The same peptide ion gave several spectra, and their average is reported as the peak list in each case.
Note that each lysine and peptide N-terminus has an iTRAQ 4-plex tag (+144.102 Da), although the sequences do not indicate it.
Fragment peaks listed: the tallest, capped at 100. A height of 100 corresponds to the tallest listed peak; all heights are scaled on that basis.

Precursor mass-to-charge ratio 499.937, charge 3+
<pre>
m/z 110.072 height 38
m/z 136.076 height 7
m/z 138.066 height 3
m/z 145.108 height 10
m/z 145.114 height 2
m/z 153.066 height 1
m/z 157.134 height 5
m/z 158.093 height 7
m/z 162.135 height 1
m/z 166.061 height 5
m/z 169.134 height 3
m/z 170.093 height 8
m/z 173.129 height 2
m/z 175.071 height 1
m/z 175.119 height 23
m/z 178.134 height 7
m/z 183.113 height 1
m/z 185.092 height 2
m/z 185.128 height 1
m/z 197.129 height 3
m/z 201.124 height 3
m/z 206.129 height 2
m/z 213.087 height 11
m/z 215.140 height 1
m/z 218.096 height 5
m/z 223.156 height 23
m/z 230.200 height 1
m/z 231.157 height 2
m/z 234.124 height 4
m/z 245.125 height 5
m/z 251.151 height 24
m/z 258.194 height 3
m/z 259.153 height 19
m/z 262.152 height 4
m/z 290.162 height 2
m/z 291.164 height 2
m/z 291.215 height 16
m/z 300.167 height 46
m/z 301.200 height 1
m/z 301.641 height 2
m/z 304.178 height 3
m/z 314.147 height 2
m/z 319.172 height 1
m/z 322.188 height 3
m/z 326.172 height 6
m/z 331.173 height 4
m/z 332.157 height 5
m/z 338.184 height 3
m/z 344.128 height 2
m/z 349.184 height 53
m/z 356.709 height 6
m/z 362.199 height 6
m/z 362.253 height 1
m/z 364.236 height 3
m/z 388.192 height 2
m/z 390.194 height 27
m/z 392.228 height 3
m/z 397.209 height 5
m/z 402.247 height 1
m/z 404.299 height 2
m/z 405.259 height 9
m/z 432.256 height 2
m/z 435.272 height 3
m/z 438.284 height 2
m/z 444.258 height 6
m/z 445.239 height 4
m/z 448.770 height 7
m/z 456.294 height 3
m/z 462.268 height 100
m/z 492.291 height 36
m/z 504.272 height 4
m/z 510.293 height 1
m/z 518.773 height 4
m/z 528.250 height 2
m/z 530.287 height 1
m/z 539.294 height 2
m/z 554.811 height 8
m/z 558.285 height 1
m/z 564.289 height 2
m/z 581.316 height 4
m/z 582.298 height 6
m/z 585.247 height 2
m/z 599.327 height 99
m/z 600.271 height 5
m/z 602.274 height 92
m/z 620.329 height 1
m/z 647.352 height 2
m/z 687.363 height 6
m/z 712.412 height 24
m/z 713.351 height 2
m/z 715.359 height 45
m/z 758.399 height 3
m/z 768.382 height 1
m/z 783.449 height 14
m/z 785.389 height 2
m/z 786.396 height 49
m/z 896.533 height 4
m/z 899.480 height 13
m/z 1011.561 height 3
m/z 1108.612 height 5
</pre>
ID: NMPDLAIHISSR [0.99]
Mods: only the fixed ones; Chemical formula: C61[13C]3H108N19[15N]O19S; Theoretical neutral mass: 1496.7891 Da; Intensity explained: 84%; Cleavages seen: 11 of 11
Fragment assignments:
  175.119 y1+
  262.152 y2+
  349.184 y3+
  462.268 y4+
  599.327 y5+
  300.167 y5++
  712.412 y6+
  356.709 y6++
  783.449 y7+
  392.228 y7++
  896.533 y8+
  448.770 y8++
  1011.561 y9+
  1108.612 y10+
  554.811 y10++
  620.329 y11++
  259.153 b1+
  390.194 b2+
  602.274 b4+
  715.359 b5+
  786.396 b6+
  899.480 b7+
  518.773 b8++
  158.093 y1-NH3+
  245.125 y2-NH3+
  331.173 y3-H2O+
  332.157 y3-NH3+
  444.258 y4-H2O+
  445.239 y4-NH3+
  581.316 y5-H2O+
  582.298 y5-NH3+
  291.164 y5-H2O++
  585.247 b4-NH3+
  768.382 b6-H2O+
  231.157 a1+
  362.199 a2+
  687.363 a5+
  758.399 a6+
  157.134 internal-LA-CO
  173.129 internal-IS-CO
  175.071 internal-SS
  183.113 internal-IS-H2O
  185.092 internal-PD-CO
  185.128 internal-LA
  201.124 internal-IS
  213.087 internal-PD
  223.156 internal-IH-CO
  251.151 internal-IH
  322.188 internal-AIH
  326.172 internal-PDL
  338.184 internal-HIS
  344.128 internal-MPD
  364.236 internal-IHI
  397.209 internal-PDLA
  435.272 internal-LAIH
  510.293 internal-PDLAI
  647.352 internal-PDLAIH
  110.072 imm. H
  145.108 intact tag

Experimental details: Organism of origin: Plasmodium falciparum. Which fragmentation method? HCD.